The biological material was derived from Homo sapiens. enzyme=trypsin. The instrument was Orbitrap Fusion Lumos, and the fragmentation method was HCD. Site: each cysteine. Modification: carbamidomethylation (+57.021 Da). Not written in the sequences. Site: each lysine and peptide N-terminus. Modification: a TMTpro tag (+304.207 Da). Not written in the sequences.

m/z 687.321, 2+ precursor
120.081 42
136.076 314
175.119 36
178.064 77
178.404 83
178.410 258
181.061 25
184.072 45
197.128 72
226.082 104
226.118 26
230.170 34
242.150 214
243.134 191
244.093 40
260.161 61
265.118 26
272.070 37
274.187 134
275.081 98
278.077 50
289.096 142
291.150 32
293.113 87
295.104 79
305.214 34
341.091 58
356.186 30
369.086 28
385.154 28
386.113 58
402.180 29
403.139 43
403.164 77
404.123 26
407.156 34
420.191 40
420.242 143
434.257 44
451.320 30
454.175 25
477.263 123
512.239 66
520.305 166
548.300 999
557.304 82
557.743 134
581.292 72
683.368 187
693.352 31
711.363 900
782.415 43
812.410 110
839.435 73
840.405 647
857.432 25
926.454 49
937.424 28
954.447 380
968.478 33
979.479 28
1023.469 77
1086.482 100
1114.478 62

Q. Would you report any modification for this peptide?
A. No.

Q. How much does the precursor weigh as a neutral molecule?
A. The calculation (m/z − 1.00728) × 2 returns 1372.627 Da.

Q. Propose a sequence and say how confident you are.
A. DGAYENCQL [99%]

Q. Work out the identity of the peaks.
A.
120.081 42 ?
136.076 314 imm Y
175.119 36 ?
178.064 77 ?
178.404 83 ?
178.410 258 ?
181.061 25 ?
184.072 45 ?
197.128 72 ?
226.082 104 int. EN-18
226.118 26 ?
230.170 34 ?
242.150 214 y2-18
243.134 191 y2-17
244.093 40 int. EN
260.161 61 y2
265.118 26 int. YE-28
272.070 37 ?
274.187 134 ?
275.081 98 int. NC
278.077 50 ?
289.096 142 int. CQ
291.150 32 ?
293.113 87 int. YE
295.104 79 ?
305.214 34 intact tag
341.091 58 ?
356.186 30 ?
369.086 28 ?
385.154 28 ?
386.113 58 int. ENC-18
402.180 29 y3-18
403.139 43 int. NCQ
403.164 77 y3-17
404.123 26 int. ENC
407.156 34 int. YEN
420.191 40 y3
420.242 143 b1
434.257 44 ?
451.320 30 ?
454.175 25 ?
477.263 123 b2
512.239 66 ?
520.305 166 a3
548.300 999 b3
557.304 82 ?
557.743 134 ?
581.292 72 ?
683.368 187 a4
693.352 31 b4-18
711.363 900 b4
782.415 43 ?
812.410 110 a5
839.435 73 ?
840.405 647 b5
857.432 25 ?
926.454 49 a6
937.424 28 b6-17
954.447 380 b6
968.478 33 ?
979.479 28 ?
1023.469 77 ?
1086.482 100 a7
1114.478 62 b7

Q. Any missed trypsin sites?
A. None.